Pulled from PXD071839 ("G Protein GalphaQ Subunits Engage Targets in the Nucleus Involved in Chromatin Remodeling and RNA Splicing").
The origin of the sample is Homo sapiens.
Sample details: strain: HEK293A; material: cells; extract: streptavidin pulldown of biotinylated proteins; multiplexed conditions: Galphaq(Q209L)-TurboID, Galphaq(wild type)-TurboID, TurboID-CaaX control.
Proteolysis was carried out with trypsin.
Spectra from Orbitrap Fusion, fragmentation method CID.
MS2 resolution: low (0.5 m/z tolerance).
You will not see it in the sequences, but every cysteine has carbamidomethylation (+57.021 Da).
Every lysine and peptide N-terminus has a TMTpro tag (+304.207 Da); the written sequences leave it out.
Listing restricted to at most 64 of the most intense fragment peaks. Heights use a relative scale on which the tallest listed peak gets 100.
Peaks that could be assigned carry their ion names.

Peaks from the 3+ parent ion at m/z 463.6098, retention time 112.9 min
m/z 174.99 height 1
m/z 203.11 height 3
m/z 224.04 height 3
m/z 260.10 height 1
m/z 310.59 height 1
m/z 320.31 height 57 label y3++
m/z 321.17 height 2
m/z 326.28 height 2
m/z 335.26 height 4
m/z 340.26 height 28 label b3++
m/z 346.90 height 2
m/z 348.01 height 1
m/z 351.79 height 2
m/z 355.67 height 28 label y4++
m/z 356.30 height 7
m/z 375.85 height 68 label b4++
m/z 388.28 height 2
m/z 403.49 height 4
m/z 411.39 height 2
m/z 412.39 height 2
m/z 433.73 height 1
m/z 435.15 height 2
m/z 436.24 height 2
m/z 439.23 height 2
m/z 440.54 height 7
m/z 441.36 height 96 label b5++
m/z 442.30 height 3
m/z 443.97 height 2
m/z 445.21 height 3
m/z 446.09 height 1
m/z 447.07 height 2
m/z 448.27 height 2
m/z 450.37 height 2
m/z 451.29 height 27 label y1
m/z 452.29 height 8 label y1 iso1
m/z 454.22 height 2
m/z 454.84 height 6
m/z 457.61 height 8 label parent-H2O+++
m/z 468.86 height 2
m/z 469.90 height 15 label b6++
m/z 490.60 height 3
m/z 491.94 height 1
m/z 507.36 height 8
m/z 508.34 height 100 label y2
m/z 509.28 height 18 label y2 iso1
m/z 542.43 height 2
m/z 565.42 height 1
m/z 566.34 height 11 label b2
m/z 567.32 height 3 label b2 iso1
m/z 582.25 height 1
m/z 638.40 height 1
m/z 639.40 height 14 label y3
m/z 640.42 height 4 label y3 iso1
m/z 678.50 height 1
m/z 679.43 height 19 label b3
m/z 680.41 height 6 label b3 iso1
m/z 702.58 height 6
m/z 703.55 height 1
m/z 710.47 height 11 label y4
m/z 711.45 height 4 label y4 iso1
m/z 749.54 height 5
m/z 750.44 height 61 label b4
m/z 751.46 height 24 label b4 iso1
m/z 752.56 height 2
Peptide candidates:
#1 NFIAMGK: firm, 99%
Modified residues: only the fixed ones | Chemical formula: C51[13C]14H107N11[15N]4O15S | Calculated monoisotopic mass: 1387.8143 Da | Bonds covered: 5 of 6 | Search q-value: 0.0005 | Source protein: BAR/IMD domain-containing adapter protein 2 (BAIAP2, Q9UQB8) | Protein positions: 30-36